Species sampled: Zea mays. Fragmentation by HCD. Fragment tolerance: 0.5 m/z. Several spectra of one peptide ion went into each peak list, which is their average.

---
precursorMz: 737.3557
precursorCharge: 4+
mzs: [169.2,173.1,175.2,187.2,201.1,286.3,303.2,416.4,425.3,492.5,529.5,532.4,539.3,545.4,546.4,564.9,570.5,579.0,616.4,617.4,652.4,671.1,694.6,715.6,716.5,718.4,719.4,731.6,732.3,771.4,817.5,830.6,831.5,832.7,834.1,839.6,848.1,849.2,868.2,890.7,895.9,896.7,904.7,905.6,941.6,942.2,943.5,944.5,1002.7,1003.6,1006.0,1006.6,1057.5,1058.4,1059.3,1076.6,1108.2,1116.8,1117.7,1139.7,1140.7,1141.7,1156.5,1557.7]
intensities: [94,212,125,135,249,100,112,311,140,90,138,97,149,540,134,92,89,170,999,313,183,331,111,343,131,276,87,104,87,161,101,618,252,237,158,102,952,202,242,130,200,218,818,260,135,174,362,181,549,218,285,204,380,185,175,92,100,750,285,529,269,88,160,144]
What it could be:
- DGDDRPDGDNVC(cam)AVAHIPVIDVAELQR, probability 0.99
Calculated monoisotopic mass: 2945.3937 Da | Order not fixed by the main ion series: D1-G2, D3-D7, G8-N10, C12-A13, V14-A15, P18-I20
Peak labels: 173.1 b2; 175.2 y1; 286.3 y2-NH3; 303.2 y2; 416.4 y3; 529.5 b10(2+); 545.4 y4; 546.4 y4 iso1; 570.5 y10(2+); 579.0 b11(2+); 616.4 y5; 617.4 y5 iso1; 694.6 b13(2+); 715.6 y6; 716.5 y6 iso1; 771.4 b7; 830.6 y7; 831.5 y7 iso1; 848.1 b16(2+); 904.7 b17(2+); 943.5 b9 or y8; 1002.7 b19(2+) or y18(2+); 1057.5 b10; 1058.4 b10 iso1; 1116.8 b21(2+); 1139.7 y10; 1140.7 y10 iso1; 1156.5 b11; 1557.7 b15